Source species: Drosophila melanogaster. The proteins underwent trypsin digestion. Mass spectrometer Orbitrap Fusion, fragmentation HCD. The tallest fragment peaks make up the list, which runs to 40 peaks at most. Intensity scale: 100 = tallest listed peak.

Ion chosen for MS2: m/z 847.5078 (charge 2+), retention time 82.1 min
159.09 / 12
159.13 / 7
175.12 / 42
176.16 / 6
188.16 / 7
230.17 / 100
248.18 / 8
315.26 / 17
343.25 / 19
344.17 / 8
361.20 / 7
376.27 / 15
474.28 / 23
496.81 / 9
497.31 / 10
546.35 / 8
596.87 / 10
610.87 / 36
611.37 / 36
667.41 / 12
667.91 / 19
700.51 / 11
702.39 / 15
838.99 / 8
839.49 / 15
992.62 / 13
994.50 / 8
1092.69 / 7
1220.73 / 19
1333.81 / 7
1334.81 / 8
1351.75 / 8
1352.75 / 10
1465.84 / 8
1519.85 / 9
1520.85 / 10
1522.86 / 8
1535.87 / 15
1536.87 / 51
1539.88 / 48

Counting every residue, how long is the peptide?
The peptide has 9 residues.

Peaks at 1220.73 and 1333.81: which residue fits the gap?
The match is leucine or isoleucine (L/I): gap 113.08, residue mass 113.08.

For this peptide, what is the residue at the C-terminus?
That is arginine (R).

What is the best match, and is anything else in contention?
- [TMT6plex]-IK[TMT6plex]YEVELWR: very strong, 99%

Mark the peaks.
whole tag: 230.17
y1+: 175.12
b6++ M+1: 611.37
b6++: 610.87
y3+: 474.28
b1+: 343.25
b6+: 1220.73
a1+: 315.26
y5+: 702.39
precursor-NH3++ M+1: 839.49
b4+: 992.62
Imm-W: 159.09
b7++: 667.41
b2+: 700.51
b4++ M+1: 497.31
y8+ M+1: 1352.75
b4++: 496.81
y7+: 994.50
b5++: 546.35
y2-NH3+: 344.17
precursor-NH3++: 838.99
y8+: 1351.75
b7+ M+1: 1334.81
b7+: 1333.81
y2+: 361.20